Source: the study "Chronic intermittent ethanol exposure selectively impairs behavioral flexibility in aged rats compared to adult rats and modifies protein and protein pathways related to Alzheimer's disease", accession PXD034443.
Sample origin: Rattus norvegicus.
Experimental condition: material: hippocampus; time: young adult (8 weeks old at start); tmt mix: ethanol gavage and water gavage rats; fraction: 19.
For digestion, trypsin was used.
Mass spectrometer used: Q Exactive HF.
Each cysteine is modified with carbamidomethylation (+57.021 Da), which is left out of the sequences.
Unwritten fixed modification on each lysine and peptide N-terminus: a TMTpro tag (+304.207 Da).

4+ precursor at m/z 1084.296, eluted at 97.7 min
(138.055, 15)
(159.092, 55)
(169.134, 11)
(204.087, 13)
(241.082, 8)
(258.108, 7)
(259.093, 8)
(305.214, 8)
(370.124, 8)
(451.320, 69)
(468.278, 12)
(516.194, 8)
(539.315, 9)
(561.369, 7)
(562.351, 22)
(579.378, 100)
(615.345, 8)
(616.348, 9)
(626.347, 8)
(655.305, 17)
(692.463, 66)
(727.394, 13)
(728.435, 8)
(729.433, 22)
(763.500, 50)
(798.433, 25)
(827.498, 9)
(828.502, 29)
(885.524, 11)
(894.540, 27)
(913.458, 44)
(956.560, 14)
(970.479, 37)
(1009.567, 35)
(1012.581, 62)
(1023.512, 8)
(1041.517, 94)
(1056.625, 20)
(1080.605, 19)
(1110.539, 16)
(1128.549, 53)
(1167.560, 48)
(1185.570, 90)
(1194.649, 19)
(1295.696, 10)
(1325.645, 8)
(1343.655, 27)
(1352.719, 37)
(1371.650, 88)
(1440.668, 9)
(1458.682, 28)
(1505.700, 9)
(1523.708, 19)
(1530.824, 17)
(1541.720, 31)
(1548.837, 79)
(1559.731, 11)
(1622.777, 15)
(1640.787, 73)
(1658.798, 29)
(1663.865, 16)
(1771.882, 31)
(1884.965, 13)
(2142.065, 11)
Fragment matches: {"y1 +K": 451.32, "y2 +Q": 579.38, "y3 +I": 692.46, "y4 +A": 763.50, "y5 +M": 894.54, "y6 +D": 1009.57, "y7 +A": 1080.61, "y8 +N": 1194.65, "y9 +T": 1295.70, "y10 +G": 1352.72, "y12 +PV": 1548.84, "y13 +D": 1663.87, "b2 +SF": 539.32, "b3 +S": 626.35, "b4 +T": 727.39, "b5 +A": 798.43, "b6 +D": 913.46, "b7 +G": 970.48, "b8 +A": 1041.52, "b9 +S": 1128.55, "b10 +G": 1185.57, "b11 +W": 1371.65, "b12 +S": 1458.68, "b13 +T": 1559.73, "b14 +V": 1658.80, "b15 +L": 1771.88, "b16 +L": 1884.97, "b18 +QE": 2142.07, "y2-H2O": 561.37, "y2-NH3": 562.35, "y12-H2O": 1530.82, "b8-H2O": 1023.51, "b9-H2O": 1110.54, "b10-H2O": 1167.56, "b12-H2O": 1440.67, "b13-H2O": 1541.72, "b14-H2O": 1640.79, "a11": 1343.66, "EE-H2O internal": 241.08, "QE internal": 258.11, "EE internal": 259.09, "QEEE internal": 516.19, "immonium W": 159.09, "cleaved tag": 305.21}
Sequence: SFSTADGASGWSTVLLQEEEVTADPVGTNADMAIQK, probability 99%
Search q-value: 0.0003
Observed mass: 4333.155 Da
Residues whose order the peaks leave open: S1-F2, Q17-E18, E19-A23, P25-V26